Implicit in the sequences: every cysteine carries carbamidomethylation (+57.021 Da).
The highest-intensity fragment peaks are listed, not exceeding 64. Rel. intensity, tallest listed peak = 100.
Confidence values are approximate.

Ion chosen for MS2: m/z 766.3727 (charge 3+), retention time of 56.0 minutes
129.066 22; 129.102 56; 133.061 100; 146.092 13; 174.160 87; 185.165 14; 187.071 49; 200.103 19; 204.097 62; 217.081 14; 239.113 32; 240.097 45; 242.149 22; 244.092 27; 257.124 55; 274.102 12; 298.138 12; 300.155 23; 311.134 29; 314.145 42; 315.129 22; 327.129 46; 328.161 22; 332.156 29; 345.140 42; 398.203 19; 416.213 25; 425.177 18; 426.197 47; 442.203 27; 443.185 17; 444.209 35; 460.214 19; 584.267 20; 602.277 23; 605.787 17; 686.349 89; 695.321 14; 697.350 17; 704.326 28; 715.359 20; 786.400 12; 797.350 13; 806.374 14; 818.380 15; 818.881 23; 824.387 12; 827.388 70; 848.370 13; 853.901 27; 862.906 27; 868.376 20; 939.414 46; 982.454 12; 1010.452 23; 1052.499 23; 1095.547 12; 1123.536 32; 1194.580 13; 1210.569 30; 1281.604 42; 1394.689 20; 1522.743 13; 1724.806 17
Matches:
1) AGDTVSAIAADHNTTIDAIQQAN, probability 98%
Modifications: none
Elemental formula: C94H153N29O38
Theoretical neutral mass: 2296.0931 Da
Precursor mass error: +1.4 ppm
Intensity explained: 58%
Backbone bonds with an ion: 13 of 22
Assigned peaks:
ion	m/z
b2	129.066
y1	133.061
y2-NH3	187.071
int(QA)	200.103
y2	204.097
int(DT)	217.081
int(IQ)	242.149
b3	244.092
int(QQ)	257.124
int(GDT)	274.102
int(IDA)	300.155
y3-H2O	314.145
y3-NH3	315.129
b4-H2O	327.129
int(QQA)	328.161
y3	332.156
b4	345.140
a5	416.213
b5-H2O	426.197
y4-H2O	442.203
y4-NH3	443.185
b5	444.209
y4	460.214
b7-H2O	584.267
b7	602.277
b8-H2O	697.350
b15-H2O^2	704.326
b8	715.359
b9	786.400
b17-H2O^2	818.380
b17-NH3^2	818.881
b17^2	827.388
b18-H2O^2	853.901
b18^2	862.906
b18	1724.806

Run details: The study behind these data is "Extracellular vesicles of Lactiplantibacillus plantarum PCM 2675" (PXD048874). Digestion: trypsin. Mass spectrometer: Q Exactive HF.